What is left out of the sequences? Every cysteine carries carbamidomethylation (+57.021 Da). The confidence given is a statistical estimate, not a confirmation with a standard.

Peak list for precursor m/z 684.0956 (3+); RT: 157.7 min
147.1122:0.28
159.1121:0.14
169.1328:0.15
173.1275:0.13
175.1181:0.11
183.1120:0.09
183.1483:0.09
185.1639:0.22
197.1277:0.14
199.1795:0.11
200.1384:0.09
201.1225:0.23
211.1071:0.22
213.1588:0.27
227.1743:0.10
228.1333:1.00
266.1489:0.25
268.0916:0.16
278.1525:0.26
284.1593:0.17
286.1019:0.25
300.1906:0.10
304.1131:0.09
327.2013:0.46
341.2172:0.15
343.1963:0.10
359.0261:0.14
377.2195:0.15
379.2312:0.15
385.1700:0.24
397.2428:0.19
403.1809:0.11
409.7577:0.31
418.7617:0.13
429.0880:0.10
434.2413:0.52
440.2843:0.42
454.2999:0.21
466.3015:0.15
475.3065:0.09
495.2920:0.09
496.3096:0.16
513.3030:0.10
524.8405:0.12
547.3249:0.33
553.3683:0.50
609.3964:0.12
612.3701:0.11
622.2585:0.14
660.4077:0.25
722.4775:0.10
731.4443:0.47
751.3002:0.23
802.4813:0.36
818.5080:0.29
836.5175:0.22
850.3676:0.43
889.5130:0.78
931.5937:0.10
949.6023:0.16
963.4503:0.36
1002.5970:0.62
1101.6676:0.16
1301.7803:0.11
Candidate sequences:
1. VQVILPVSLVLSAALLGVMK, probability 99%
Calculated monoisotopic mass: 2049.2636 Da; Precursor mass error: +0.7 ppm; Backbone bonds with an ion: 17 of 19; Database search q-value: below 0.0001; Protein match: Zgc:174935 (zgc:174935, A0A671WX05); Residues: 3-22; Residues the ladder does not order: V1-Q2, P6-V7
Fragment annotation:
* 147.1122 = y_1
* 278.1525 = y_2
* 377.2195 = y_3
* 434.2413 = y_4
* 547.3249 = y_5
* 660.4077 = y_6
* 731.4443 = y_7
* 802.4813 = y_8
* 889.5130 = y_9
* 1002.5970 = y_10
* 1101.6676 = y_11
* 1301.7803 = y_13
* 228.1333 = b_2
* 327.2013 = b_3
* 440.2843 = b_4
* 553.3683 = b_5
* 836.5175 = b_8
* 949.6023 = b_9
* 211.1071 = b_2-NH3
* 818.5080 = b_8-H2O
* 931.5937 = b_9-H2O
* 200.1384 = a_2
* 169.1328 = internal-PV-CO
* 173.1275 = internal-SL-CO
* 183.1120 = internal-SL-H2O
* 185.1639 = internal-VI-CO
* 197.1277 = internal-PV
* 199.1795 = internal-IL-CO
* 201.1225 = internal-SL
* 213.1588 = internal-VI
* 227.1743 = internal-IL
* 266.1489 = internal-PVS-H2O
* 284.1593 = internal-PVS
* 300.1906 = internal-VSL
* 341.2172 = internal-QVI
* 343.1963 = internal-LSAA
* 397.2428 = internal-LPVS
* 454.2999 = internal-QVIL
* 496.3096 = internal-PVSLV
* 609.3964 = internal-PVSLVL

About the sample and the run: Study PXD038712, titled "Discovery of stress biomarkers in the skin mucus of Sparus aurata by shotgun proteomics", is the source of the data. The sample comes from Sparus aurata. Experimental condition: material: skin mucus; treatment: hypoxia. Proteins were digested with trypsin. Acquisition instrument: Q Exactive.